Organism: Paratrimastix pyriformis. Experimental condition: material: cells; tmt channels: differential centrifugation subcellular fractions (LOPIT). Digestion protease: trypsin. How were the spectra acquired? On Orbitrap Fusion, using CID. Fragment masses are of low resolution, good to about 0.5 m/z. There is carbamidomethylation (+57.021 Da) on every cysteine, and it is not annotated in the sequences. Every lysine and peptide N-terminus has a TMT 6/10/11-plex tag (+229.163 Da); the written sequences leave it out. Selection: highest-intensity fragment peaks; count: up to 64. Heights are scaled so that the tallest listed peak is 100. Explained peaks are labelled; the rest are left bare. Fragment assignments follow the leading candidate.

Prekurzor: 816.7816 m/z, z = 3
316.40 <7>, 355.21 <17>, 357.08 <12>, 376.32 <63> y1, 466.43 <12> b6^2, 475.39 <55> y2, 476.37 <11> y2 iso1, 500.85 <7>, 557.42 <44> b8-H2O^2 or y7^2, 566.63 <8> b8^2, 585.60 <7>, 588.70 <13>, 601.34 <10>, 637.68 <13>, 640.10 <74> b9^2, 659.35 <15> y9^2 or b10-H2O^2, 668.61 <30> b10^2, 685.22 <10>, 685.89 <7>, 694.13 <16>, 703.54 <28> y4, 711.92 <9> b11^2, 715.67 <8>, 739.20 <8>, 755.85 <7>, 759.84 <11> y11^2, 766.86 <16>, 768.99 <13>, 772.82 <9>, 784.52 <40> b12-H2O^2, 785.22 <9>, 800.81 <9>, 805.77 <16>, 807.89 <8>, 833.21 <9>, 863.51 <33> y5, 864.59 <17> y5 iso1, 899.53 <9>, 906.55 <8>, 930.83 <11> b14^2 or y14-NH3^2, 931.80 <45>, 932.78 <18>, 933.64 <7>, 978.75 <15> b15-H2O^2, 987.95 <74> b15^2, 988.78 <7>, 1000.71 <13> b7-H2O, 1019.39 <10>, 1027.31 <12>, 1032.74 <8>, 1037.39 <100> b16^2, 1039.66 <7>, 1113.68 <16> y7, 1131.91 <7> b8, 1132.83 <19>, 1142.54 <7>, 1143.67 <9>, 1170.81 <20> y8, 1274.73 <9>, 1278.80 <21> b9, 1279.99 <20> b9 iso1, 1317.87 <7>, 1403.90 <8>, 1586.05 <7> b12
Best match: VDQLFVSLFGSYCDIVK [very high, 98%]
Modified residues: only the fixed ones
Formula: C108[13C]8H180N22[15N]2O31S
Monoisotopic mass: 2447.3176 Da
Precursor mass error: +2.2 ppm
Backbone bonds with an ion: 9 of 16
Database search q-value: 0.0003
Observed mass: 2447.323 Da
Residues the ladder does not order: V1-V6, S7-L8, D14-I15